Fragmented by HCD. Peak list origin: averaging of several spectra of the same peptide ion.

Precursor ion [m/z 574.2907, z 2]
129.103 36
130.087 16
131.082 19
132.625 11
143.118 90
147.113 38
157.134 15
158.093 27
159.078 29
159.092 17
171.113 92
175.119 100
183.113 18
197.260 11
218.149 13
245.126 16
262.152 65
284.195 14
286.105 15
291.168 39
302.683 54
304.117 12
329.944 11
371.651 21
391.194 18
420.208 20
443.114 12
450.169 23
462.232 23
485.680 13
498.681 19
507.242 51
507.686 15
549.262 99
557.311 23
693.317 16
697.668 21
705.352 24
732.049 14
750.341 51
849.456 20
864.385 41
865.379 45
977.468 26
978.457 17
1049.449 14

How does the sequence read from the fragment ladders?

A precursor at m/z 574.2907 with charge 2+ means a neutral mass of 1146.567 Da.

y-ion ladder, read starting at the C-terminus, from H2O plus a proton (19.018):
y1 147.113: +128.095 = K
y3 291.168: +144.055 = a gap (could be G + S, in either order)
y4 420.208: +129.040 = E
y5 507.242: +87.034 = S
y6 693.317: +186.075 = W
y7 750.341: +57.024 = G
y8 864.385: +114.044 = N
y9 977.468: +113.083 = L/I
Interval from the last y ion to the full peptide (MH+): 170.11 = a gap (could be A + V, or G + L/I, in either order)

b ladder, starting at 1.007 for a proton, read from the N-terminus:
b2 171.113: +170.106 = a gap (could be A + V, or G + L/I, in either order)
b3 284.195: +113.082 = L/I

That gives <gap 170.106>LNGWSE<gap 144.055>K; these steps do not settle the rest. Any L could be I.

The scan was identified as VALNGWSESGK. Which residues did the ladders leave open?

- VA: calculated 170.106, observed 170.106
- SG: calculated 144.053, observed 144.055
Its calculated mass is 1146.567 Da, and the precursor gives 1146.567.

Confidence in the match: firm, 99%
Assigned peaks: {"147.113": "y1", "291.168": "y3", "420.208": "y4", "507.242": "y5", "693.317": "y6", "750.341": "y7", "864.385": "y8", "977.468": "y9", "171.113": "b2", "284.195": "b3", "129.103": "y1-H2O", "130.087": "y1-NH3", "143.118": "a2", "286.105": "int(SES-H2O)", "304.117": "int(SES)", "159.092": "W immonium", "865.379": "y8 isotope", "978.457": "y9 isotope"}